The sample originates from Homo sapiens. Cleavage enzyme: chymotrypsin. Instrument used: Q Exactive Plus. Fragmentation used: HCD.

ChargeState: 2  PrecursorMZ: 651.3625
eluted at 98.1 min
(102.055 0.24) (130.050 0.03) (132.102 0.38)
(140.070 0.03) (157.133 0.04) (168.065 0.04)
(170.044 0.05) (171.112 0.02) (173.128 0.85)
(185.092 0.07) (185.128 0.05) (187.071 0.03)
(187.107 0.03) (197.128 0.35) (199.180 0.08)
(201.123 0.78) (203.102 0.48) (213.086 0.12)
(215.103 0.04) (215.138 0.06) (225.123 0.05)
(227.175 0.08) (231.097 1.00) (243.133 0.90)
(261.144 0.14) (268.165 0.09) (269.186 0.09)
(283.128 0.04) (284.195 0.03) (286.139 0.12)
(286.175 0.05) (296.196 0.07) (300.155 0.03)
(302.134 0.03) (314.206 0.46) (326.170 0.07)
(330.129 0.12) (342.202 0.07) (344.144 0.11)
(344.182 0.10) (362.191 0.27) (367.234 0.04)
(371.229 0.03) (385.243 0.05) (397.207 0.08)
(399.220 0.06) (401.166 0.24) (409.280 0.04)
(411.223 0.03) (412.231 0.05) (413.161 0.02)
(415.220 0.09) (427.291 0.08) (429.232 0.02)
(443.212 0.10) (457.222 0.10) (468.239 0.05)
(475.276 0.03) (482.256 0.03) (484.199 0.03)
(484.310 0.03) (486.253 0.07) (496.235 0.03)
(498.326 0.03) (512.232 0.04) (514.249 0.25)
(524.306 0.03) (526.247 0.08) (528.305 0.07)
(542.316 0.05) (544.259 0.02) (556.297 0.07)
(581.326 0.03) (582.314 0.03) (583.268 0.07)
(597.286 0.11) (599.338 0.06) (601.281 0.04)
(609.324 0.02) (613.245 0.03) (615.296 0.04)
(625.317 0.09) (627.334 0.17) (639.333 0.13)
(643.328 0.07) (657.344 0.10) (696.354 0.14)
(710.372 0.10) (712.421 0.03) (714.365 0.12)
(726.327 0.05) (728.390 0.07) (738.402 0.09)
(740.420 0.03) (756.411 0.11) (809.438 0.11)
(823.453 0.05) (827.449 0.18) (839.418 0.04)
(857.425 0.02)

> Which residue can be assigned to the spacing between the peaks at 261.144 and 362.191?
Subtraction gives 101.047, which matches the residue mass of threonine (T) (101.048).

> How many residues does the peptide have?
Length: 12 residues.

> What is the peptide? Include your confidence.
SLILDDVAITEL [0.99]

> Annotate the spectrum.
132.102  y1
261.144  y2
362.191  y3
475.276  y4
201.123  b2
314.206  b3
427.291  b4
542.316  b5
657.344  b6
756.411  b7
827.449  b8
243.133  y2-H2O
344.182  y3-H2O
528.305  y5-H2O
857.425  y8-H2O
296.196  b3-H2O
409.280  b4-H2O
524.306  b5-H2O
639.333  b6-H2O
738.402  b7-H2O
809.438  b8-H2O
173.128  a2
157.133  int AI-CO
171.112  int VA
185.128  int AI
187.107  int DV-CO
197.128  int IT-H2O
199.180  int LI-CO
203.102  int TE-CO
213.086  int TE-H2O
215.103  int DV
215.138  int IT
227.175  int LI
231.097  int TE
268.165  int AIT-H2O
284.195  int VAI
286.139  int DVA
286.175  int AIT
330.129  int DDV
342.202  int ILD
344.144  int LDD
385.243  int VAIT
399.220  int DVAI
401.166  int DDVA
415.220  int AITE
443.212  int LDDV
102.055  imm. E

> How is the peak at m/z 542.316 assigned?
You are looking at b5 at m/z 542.316, which corresponds to the first 5 residues (SLILD), charge 1+.

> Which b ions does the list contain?
b2, b3, b4, b5, b6, b7 and b8.

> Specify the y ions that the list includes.
y1, y2, y3 and y4.

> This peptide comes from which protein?
Prohibitin-2 (PHB2, Q99623), residues 176 to 187.